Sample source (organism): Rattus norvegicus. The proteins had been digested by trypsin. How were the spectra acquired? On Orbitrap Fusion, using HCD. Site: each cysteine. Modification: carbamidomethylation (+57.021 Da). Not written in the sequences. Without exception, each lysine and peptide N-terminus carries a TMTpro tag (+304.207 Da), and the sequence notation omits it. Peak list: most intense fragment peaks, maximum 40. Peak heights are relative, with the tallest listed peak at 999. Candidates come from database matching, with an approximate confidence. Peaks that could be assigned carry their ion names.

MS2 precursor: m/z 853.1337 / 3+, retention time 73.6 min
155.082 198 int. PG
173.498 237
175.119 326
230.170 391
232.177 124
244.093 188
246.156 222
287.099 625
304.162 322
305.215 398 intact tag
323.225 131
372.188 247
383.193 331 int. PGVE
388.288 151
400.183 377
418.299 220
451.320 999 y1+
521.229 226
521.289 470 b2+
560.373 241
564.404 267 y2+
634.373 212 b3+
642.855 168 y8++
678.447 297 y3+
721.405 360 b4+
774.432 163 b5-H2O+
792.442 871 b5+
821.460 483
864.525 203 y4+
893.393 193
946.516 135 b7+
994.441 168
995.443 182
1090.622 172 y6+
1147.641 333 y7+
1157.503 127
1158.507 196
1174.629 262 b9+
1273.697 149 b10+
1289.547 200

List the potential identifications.
TDISAPGVEVHGPEWNLK
Reliability: 99%

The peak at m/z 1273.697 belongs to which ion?
The ion observed at m/z 1273.697 is b10+. It represents the first 10 residues (TDISAPGVEV), charge 1+.